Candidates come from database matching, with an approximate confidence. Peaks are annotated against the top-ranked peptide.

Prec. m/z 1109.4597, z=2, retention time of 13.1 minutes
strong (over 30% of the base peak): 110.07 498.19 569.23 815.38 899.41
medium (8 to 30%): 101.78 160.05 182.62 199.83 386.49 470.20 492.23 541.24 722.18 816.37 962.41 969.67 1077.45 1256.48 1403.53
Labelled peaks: 492.23 is y4+, 815.38 is y7+, 962.41 is y8+, 1077.45 is y9+, 498.19 is b5+, 569.23 is b6+, 1256.48 is b12+, 1403.53 is b13+, 470.20 is a5+, 541.24 is a6+, 110.07 is imm H
ID: GSSEHAESENLDM[+15.9949]PPEDETK (90%)
Theoretical neutral mass: 2216.9016 Da; Error: +1.5 ppm; Explained intensity: 68%; Bond coverage: 6 of 19; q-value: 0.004; Source protein: Interleukin enhancer-binding factor 3 (PAL_GLEAN10002415, L5L332); Residues: 84-103; Residues whose order the peaks leave open: G1-H5, E7-L11, P14-E16, D17-K20

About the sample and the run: Biological source: Pteropus alecto. The study asks whether bat cells use antiviral RNA interference and how Dicer and pattern-recognition receptors such as RIG-I engage viral double-stranded RNA. Bat kidney cells (PaKi) were infected with Sindbis virus, and dsRNA-bound proteins were pulled down with the J2 anti-dsRNA antibody or control IgG, in triplicate, for proteomic comparison. Sample details: strain: PaKi (bat kidney cell line); material: cell lysate immunoprecipitate; treatment: Sindbis virus (SINV-GFP) infection; dose: MOI 0.5; time: 24 h post infection; extract: J2 anti-dsRNA antibody pull-down. Proteolytic enzyme: trypsin. Fragmentation by HCD; spectra measured on Q Exactive HF.